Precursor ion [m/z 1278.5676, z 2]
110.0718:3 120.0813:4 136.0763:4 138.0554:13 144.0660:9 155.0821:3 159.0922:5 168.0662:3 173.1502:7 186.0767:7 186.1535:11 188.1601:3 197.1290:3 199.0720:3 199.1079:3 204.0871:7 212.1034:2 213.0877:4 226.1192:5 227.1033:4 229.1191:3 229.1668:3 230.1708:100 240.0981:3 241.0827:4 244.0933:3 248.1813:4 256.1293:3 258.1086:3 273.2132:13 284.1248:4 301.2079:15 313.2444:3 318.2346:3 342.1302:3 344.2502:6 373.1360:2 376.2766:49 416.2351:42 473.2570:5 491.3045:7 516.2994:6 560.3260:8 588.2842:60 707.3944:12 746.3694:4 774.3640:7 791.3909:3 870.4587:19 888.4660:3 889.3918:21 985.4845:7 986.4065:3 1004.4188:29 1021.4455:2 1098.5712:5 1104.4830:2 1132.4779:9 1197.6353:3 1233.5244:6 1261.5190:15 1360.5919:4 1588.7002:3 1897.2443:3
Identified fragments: 376.2766 is y1 +K(+229.16) | 491.3045 is y2 +D | 301.2079 is b1 +(+229.16)-A | 416.2351 is b2 +D | 473.2570 is b3 +G | 588.2842 is b4 +D | 774.3640 is b5 +W | 889.3918 is b6 +D | 1004.4188 is b7 +D | 1132.4779 is b8 +Q | 1261.5190 is b9 +E | 1360.5919 is b10 +V | 1588.7002 is b12 +LD | 560.3260 is y3-H3PO4 | 707.3944 is y4-H3PO4 | 870.4587 is y5-H3PO4 | 985.4845 is y6-H3PO4 | 1098.5712 is y7-H3PO4 | 1197.6353 is y8-H3PO4 | 986.4065 is b7-H2O | 273.2132 is a1 | 746.3694 is a5 | 1104.4830 is a8 | 1233.5244 is a9 | 229.1191 is internal EV | 240.0981 is internal QE-H2O | 244.0933 is internal DQ | 258.1086 is internal QE | 373.1360 is internal DQE | 120.0813 is immonium F | 136.0763 is immonium Y | 159.0922 is immonium W | 230.1708 is whole tag
Top candidate: (+229.16)-ADGDWDDQEVLDYFS(+79.97)DK(+229.16) [99%]
Mods: a TMT 6/10/11-plex tag on the N-terminus, phosphorylation on S15 and a TMT 6/10/11-plex tag on K17
Precursor error: +2.3 ppm
Intensity explained: 78%
Bonds covered: 13 of 16
Observed mass: 2555.121 Da

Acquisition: Sample from Mus musculus. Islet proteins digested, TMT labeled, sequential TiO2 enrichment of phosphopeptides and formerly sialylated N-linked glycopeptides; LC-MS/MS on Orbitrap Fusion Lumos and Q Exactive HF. Conditions of this sample: strain: C57BL/6J; material: pancreatic islets.